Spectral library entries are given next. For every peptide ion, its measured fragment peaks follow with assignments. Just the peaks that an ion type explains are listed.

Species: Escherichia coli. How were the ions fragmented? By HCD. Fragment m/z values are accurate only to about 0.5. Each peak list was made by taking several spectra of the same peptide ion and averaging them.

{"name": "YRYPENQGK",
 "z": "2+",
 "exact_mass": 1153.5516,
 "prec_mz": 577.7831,
 "peaks": [[129.1, 49, "y1-H2O"], [147.0, 33, "y1"], [186.1, 20, "y2-H2O"], [204.1, 75, "y2"], [303.2, 54, "b2-NH3"], [314.2, 10, "y3-H2O"], [315.2, 41, "y3-NH3"], [320.2, 44, "b2"], [332.1, 15, "y3"], [412.3, 19, "b6 2+"], [446.3, 22, "y4"], [455.3, 10, "a3"], [483.3, 40, "b3"], [484.2, 6, "b3 isotope"], [568.7, 44, "p-H2O 2+"], [655.3, 11, "y6-NH3"], [672.3, 29, "y6"], [673.2, 6, "y6 isotope"], [709.4, 89, "b5"], [710.4, 14, "b5 isotope"], [806.3, 7, "b6-NH3"], [818.4, 8, "y7-NH3"], [823.4, 100, "b6"], [824.4, 26, "b6 isotope"], [835.5, 44, "y7"], [934.4, 9, "b7-NH3"], [951.4, 83, "b7"], [952.5, 26, "b7 isotope"], [991.5, 13, "y8"], [992.5, 6, "y8 isotope"], [1008.4, 55, "b8"], [1009.5, 28, "b8 isotope"]]}
Est. probability: 99%

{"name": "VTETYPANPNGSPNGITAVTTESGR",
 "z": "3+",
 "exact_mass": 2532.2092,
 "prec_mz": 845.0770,
 "peaks": [[201.1, 8, "b2"], [215.2, 7, "y2-NH3"], [301.2, 5, "y3-H2O"], [312.2, 5, "b3-H2O"], [319.2, 11, "y3"], [413.2, 20, "b4-H2O"], [430.2, 9, "y4-H2O"], [448.3, 18, "y4"], [449.2, 6, "y4 isotope"], [487.3, 8, "b9 2+"], [549.3, 15, "y5"], [566.3, 17, "a5"], [576.3, 17, "b5-H2O"], [577.4, 7, "b5-H2O isotope"], [603.4, 7, "y12 2+"], [632.3, 5, "y6-H2O"], [633.3, 7, "y6-NH3"], [650.3, 60, "y6"], [749.5, 33, "y7"], [820.5, 55, "y8"], [821.4, 21, "y8 isotope"], [829.3, 26, "y17 2+"], [921.5, 100, "y9"], [922.5, 28, "y9 isotope"], [970.6, 12, "y20 2+"], [1034.6, 23, "y10"], [1035.6, 7, "y10 isotope"], [1091.6, 32, "y11"], [1092.7, 10, "y11 isotope"], [1205.6, 9, "y12"], [1206.8, 6, "y12 isotope"], [1285.7, 8, "y13-NH3"], [1302.7, 51, "y13"], [1303.7, 22, "y13 isotope"], [1446.8, 8, "y15"], [1447.8, 6, "y15 isotope"]]}
Est. probability: 99%

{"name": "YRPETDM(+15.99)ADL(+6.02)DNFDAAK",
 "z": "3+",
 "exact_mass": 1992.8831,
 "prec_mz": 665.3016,
 "peaks": [[320.2, 59, "b2"], [490.8, 31, "b8 2+"], [508.0, 17, "y9 2+"], [546.3, 26, "b4"], [548.3, 18, "b9 2+"], [607.9, 17, "b10 2+ or y11-H2O 2+"], [762.4, 100, "b6"], [763.4, 44, "b6 isotope"], [891.3, 12, "b7-H2O"], [899.5, 38, "y8"], [900.4, 17, "y8 isotope"], [909.4, 26, "b7"], [910.5, 9, "b7 isotope"], [980.5, 10, "b8"], [1014.5, 54, "y9"], [1015.5, 39, "y9 isotope"], [1085.6, 37, "y10"], [1095.4, 59, "b9"], [1096.5, 11, "b9 isotope"]]}
Est. probability: 99%